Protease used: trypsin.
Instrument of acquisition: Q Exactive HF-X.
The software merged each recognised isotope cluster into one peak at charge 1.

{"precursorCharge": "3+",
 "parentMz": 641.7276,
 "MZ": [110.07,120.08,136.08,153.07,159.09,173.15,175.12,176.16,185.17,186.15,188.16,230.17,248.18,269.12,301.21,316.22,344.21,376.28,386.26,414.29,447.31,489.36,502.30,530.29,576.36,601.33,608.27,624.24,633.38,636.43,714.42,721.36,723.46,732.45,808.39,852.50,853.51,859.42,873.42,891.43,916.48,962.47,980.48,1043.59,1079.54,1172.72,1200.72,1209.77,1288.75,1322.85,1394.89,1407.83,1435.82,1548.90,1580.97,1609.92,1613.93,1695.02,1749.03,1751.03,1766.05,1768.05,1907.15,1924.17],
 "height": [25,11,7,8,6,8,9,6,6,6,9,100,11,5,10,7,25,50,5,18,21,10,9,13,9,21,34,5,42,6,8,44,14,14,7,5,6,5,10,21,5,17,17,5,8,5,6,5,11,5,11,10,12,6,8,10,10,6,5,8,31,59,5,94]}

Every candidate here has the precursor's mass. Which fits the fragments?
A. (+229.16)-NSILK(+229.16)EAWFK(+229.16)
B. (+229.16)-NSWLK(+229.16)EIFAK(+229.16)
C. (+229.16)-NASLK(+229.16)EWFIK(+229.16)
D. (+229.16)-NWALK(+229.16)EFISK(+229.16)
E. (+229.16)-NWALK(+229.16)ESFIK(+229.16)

E fits best. The number of matched b and y ions is 2 for A, 3 for B, 4 for C, 10 for D and 12 for E.

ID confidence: confident
Matched peaks: 376.28 y1, 489.36 y2, 636.43 y3, 723.46 y4, 852.50 y5, 1209.77 y6, 1322.85 y7, 344.21 b1, 530.29 b2, 601.33 b3, 714.42 b4, 1200.72 b6, 316.22 a1, 502.30 a2, 1172.72 a6, 120.08 imm. F, 159.09 imm. W, 230.17 whole tag